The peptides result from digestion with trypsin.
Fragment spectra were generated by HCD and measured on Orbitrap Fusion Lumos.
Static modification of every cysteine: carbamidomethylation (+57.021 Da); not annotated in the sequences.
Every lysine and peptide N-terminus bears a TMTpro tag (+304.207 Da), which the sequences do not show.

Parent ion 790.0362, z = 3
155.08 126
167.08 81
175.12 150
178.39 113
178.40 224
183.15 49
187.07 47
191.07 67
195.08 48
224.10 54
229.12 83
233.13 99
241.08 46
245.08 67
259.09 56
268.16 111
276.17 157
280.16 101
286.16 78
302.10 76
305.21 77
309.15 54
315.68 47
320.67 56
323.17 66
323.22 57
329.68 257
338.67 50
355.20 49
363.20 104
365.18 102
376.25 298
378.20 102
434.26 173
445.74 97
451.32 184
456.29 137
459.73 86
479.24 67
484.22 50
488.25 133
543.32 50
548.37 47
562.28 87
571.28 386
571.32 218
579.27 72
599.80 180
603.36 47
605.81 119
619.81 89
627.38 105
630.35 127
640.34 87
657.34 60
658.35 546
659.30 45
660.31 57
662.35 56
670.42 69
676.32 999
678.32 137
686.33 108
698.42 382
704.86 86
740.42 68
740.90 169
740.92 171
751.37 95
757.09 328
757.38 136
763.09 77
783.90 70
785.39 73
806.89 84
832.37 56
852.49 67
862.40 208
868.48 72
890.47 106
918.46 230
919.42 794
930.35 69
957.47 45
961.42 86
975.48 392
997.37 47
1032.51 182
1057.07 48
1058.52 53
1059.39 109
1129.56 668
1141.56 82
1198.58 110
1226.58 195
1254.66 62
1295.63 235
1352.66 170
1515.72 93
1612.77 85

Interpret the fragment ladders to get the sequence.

Since the precursor at m/z 790.0362 has charge 3+, its neutral mass is 2367.087 Da.

Reading from the C-terminal end, the y series starts at water plus a proton (19.018):
y1 175.12: +156.10 = R
y2 276.17: +101.05 = T
y? 579.27: +303.10 = an open gap
y? 676.32: +97.05 = P
y? 862.40: +186.08 = W
y? 919.42: +57.02 = G
y? 1032.51: +113.09 = L/I
y? 1129.56: +97.05 = P
End of the y ladder to MH+: 1238.53 = an open gap

The b-ion series, read from the N-terminus, with a start of 1.007 (one proton):
b1 434.26: +433.25 = E with the terminal +304.21
b2 571.32: +137.06 = H
b3 658.35: +87.03 = S
b5 918.46: +260.11 = a gap (could be L/I + M(+15.99), or P + Y, in either order)
b6 975.48: +57.02 = G

Joining the ladders at b 975.48 and y 1129.56: 264.06 = an open gap

That gives EHS[260.11 Da]G[264.06 Da]PLGWP[303.10 Da]TR; these steps do not settle the rest. L = Leu or Ile.

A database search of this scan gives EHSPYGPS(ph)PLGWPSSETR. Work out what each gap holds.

Gap 260.11 -> PY (260.116)
Gap 264.06 -> PS(ph) (264.051)
Gap 303.10 -> SSE (303.107)
The peptide's calculated mass is 2367.086 Da.

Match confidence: very strong
Ions assigned: 676.32 is y6; 919.42 is y8; 1129.56 is y10; 658.35 is b3; 975.48 is b6; 571.28 is b8-H3PO4++; 329.68 is b3++; 1295.63 is y12-H3PO4; 918.46 is b5; 571.32 is b2; 862.40 is y7; 1032.51 is y9; 599.80 is y11-H3PO4++; 434.26 is b1; 1352.66 is y13-H3PO4; 276.17 is y2; 175.12 is y1; 757.38 is p-H3PO4+++; 488.25 is b6++; 630.35 is a3; 155.08 is internal GP; 268.16 is internal PLG; 1198.58 is y11-H3PO4; 890.47 is a5; 378.20 is b4++; 1515.72 is y14-H3PO4; 619.81 is b9-H3PO4++; 640.34 is b3-H2O; 704.86 is b11-H3PO4++; 459.73 is b5++; 1612.77 is y15-H3PO4; 806.89 is y15-H3PO4++; 1141.56 is b8-H3PO4; 286.16 is b2++; 305.21 is tag ion; 579.27 is y5; 479.24 is b6-H2O++; 320.67 is b3-H2O++; 543.32 is a2; 338.67 is y6++; 659.30 is y6-NH3; 957.47 is b6-H2O